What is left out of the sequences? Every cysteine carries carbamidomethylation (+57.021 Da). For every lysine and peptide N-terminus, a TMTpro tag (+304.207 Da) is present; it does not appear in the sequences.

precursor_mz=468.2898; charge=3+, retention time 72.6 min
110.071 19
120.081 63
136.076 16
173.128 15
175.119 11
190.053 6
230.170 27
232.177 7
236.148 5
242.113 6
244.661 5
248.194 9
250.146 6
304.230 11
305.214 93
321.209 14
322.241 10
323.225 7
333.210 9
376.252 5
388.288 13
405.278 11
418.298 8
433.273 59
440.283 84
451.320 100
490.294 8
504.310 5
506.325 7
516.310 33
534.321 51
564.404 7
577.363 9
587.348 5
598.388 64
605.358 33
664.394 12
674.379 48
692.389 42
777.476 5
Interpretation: QTASIFK
ID confidence: very high, 99%
Mods: only the fixed ones; Formula: C52[13C]14H109N11[15N]4O17; Error: -0.1 ppm; Share of listed intensity explained: 66%; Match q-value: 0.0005; Precursor neutral mass: 1401.848 Da; Stretches of unproven order: none
Labelled peaks:
110.071 19 n/a
120.081 63 Imm-F
136.076 16 n/a
173.128 15 n/a
175.119 11 n/a
190.053 6 n/a
230.170 27 n/a
232.177 7 n/a
236.148 5 n/a
242.113 6 n/a
244.661 5 n/a
248.194 9 n/a
250.146 6 n/a
304.230 11 n/a
305.214 93 tag ion
321.209 14 n/a
322.241 10 n/a
323.225 7 n/a
333.210 9 n/a
376.252 5 n/a
388.288 13 n/a
405.278 11 a1
418.298 8 n/a
433.273 59 b1
440.283 84 n/a
451.320 100 y1
490.294 8 n/a
504.310 5 n/a
506.325 7 a2
516.310 33 b2-H2O
534.321 51 b2
564.404 7 n/a
577.363 9 a3
587.348 5 b3-H2O
598.388 64 y2
605.358 33 b3
664.394 12 a4
674.379 48 b4-H2O
692.389 42 b4
777.476 5 n/a

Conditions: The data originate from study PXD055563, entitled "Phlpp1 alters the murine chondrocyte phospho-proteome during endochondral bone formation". Sample source (organism): Mus musculus. Conditions of this sample: material: chondrocytes; extract: total protein (unenriched); fraction: 03. The protease used was trypsin. The mass spectrometer was Orbitrap Fusion Lumos.